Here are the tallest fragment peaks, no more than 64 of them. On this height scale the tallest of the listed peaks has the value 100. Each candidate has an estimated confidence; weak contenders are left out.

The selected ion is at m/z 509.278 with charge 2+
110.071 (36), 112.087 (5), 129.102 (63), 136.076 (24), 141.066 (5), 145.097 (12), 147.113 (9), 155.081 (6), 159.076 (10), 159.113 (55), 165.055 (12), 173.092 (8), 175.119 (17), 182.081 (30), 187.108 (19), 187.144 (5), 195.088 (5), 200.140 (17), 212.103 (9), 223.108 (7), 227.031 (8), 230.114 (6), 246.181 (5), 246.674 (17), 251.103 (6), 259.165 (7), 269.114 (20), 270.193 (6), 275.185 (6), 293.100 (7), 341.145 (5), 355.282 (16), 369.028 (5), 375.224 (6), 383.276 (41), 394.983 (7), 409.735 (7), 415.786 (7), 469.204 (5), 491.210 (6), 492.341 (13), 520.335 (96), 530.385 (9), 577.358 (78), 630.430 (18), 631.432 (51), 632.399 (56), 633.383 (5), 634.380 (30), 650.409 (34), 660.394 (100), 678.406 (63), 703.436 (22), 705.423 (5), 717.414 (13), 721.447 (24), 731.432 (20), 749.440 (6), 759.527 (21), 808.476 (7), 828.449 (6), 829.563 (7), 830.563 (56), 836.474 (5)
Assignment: RIIHGTASY
Estimated probability: 99%
PTMs: none
Formula: C45H72N14O13
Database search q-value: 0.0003
Organism: Homo sapiens
Residues whose order the peaks leave open: R1-I2
Fragment matches: 110.071 immonium H, 112.087 immonium R-17, 136.076 immonium Y, 141.066 int GT-18, 145.097 int TA-28, 155.081 int TA-18, 159.076 int GT, 173.092 int TA, 182.081 y1, 195.088 int HG, 212.103 int GTA-18, 230.114 int GTA, 251.103 y2-18, 269.114 y2, 270.193 b2, 355.282 a3, 375.224 b7^2, 383.276 b3, 409.735 b8-18^2, 492.341 a4, 520.335 b4, 577.358 b5, 650.409 a6, 660.394 b6-18, 678.406 b6, 721.447 a7, 731.432 b7-18, 749.440 b7, 808.476 a8, 836.474 b8

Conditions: Organism: Homo sapiens. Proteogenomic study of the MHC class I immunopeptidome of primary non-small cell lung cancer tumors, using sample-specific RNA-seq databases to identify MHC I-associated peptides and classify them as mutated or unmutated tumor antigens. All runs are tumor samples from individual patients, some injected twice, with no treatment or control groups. Experimental condition: material: lung tumor tissue; clinical group: non-small cell lung carcinoma; extract: MHC class I immunoprecipitation (W6/32), eluted peptides. Which protease was used? None; the peptides were measured undigested. The spectra were recorded on orbitrap.